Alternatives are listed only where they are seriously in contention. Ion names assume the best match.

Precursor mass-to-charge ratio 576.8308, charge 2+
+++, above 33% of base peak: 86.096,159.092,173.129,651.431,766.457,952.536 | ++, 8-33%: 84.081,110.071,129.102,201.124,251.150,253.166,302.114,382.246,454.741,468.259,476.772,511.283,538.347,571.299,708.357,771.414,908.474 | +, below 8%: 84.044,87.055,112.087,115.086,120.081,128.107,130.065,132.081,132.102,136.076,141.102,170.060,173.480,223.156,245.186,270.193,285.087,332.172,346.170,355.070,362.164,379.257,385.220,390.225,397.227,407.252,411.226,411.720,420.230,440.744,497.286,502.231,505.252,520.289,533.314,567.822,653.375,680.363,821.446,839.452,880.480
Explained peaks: 132.102: y1, 245.186: y2, 382.246: y3, 538.347: y4, 651.431: y5, 766.457: y6, 952.536: y7, 476.772: y7^2+, 533.314: y8^2+, 201.124: b2, 502.231: b4, 771.414: b6, 908.474: b7, 454.741: b7^2+, 511.283: b8^2+, 468.259: y7-NH3^2+, 173.129: a2, 880.480: a7, 567.822: precursor-H2O^2+, 223.156: internal HL-CO, 251.150: internal HL, 270.193: internal LR, 302.114: internal WD, 385.220: internal DLR, 407.252: internal LRH, 571.299: internal WDLR, 86.096: immonium L/I, 110.071: immonium H, 112.087: immonium R-NH3, 159.092: immonium W
Possible peptides:
1. SLWDLRHLL [0.99]
Mods: none | Elemental formula: C54H85N15O13 | Error: +1.7 ppm | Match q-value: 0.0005 | Observed mass: 1151.647 Da

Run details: The sample under study is from Homo sapiens. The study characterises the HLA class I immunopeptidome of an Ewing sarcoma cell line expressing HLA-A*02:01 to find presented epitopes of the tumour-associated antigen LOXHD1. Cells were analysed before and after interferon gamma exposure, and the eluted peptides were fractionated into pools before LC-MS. Sample conditions: run type: fraction series; strain: SK-N-MC expressing HLA-A*02:01; material: cells; health: Ewing sarcoma; treatment: interferon gamma; dose: 100 IU/mL; time: 24 h; extract: HLA class I peptides (bb7.2 immunoprecipitation); fraction: 10. Enzyme field: none; sample not digested. Acquired on Orbitrap Fusion with HCD.